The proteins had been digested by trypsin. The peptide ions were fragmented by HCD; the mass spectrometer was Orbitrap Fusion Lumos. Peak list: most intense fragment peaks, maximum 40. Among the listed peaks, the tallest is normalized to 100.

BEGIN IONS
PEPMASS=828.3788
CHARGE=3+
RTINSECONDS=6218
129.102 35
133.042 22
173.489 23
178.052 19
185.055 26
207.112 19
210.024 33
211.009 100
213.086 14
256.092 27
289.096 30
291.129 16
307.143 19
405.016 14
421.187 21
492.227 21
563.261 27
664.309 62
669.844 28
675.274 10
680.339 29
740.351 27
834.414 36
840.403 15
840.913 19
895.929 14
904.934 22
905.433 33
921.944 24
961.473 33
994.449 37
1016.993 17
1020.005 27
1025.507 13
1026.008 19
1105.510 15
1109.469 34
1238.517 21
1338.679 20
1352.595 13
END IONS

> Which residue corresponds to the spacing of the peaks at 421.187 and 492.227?
The match is alanine (A): gap 71.040, residue mass 71.037.

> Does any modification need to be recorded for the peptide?
Yes. The peptide carries the following: carbamidomethylation on C4, deamidation on N13, carbamidomethylation on C14 and carbamidomethylation on C21.

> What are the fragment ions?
[(307.143, "y2"), (421.187, "y3"), (492.227, "y4"), (563.261, "y5"), (664.309, "y6"), (834.414, "y8"), (994.449, "y9"), (1109.469, "y10"), (1238.517, "y11"), (740.351, "y13++"), (840.403, "y15++"), (904.934, "y16++"), (961.473, "y17++"), (1025.507, "y18++"), (1105.510, "y19++"), (675.274, "b6"), (129.102, "y1-H2O"), (895.929, "y16-H2O++"), (1016.993, "y18-NH3++"), (185.055, "b2-H2O"), (256.092, "b3-H2O"), (289.096, "internal-C(cam)Q"), (133.042, "C(cam) immonium"), (840.913, "y15++ 13C"), (905.433, "y16++ 13C"), (1026.008, "y18++ 13C")]

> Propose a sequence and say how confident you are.
DSAC(cam)QLESLKLEN(deam)C(cam)GITAANC(cam)K (0.99)

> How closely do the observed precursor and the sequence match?
Against the calculated m/z of 828.3785, the error is +0.3 ppm.

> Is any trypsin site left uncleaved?
1; cleavage was missed after K10.